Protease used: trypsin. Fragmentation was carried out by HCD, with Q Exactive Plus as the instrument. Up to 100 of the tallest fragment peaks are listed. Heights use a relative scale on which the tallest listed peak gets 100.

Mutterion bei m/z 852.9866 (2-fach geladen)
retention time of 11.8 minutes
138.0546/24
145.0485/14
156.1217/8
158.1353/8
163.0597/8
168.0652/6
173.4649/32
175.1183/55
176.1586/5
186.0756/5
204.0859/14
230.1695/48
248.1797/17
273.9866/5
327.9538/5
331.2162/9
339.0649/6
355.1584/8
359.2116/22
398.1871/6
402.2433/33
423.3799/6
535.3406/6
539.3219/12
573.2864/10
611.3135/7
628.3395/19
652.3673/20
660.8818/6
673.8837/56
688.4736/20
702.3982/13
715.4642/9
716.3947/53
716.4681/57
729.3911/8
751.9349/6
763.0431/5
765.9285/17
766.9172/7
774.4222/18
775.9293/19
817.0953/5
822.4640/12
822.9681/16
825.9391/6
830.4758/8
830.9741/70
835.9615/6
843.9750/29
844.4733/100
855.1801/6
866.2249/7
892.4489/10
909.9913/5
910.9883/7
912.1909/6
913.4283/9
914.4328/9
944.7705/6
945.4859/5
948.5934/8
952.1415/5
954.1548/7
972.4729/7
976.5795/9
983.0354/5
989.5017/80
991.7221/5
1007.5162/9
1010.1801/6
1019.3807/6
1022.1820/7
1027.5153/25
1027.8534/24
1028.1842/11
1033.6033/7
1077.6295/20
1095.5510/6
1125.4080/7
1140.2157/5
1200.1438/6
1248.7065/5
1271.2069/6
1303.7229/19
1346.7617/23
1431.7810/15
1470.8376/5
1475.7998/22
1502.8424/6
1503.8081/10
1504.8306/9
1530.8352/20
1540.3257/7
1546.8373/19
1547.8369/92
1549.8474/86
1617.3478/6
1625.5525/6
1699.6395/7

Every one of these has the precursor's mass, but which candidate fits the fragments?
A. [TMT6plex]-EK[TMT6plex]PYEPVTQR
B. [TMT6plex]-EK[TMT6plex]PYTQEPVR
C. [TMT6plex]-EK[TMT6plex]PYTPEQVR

C, [TMT6plex]-EK[TMT6plex]PYTPEQVR. Counting the matched b and y ions gives 11 for A, 16 for B and 18 for C.

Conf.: 99%
Peaks accounted for: 175.1183 = y1 | 230.1695 = cleaved tag | 331.2162 = a1 | 355.1584 = internal PEQ | 359.2116 = b1 | 402.2433 = y3 | 539.3219 = b5 2+ | 611.3135 = y5-NH3 | 628.3395 = y5 | 652.3673 = b7 2+ | 673.8837 = y9 2+ | 688.4736 = a2 | 716.3947 = b8 2+ | 716.4681 = b2 | 729.3911 = y6 | 765.9285 = b9 2+ | 843.9750 = parent-H2O 2+ | 844.4733 = parent-NH3 2+ | 892.4489 = y7 | 948.5934 = a4 | 972.4729 = y8-NH3 | 976.5795 = b4 | 989.5017 = y8 | 1077.6295 = b5 | 1303.7229 = b7 | 1346.7617 = y9 | 1431.7810 = b8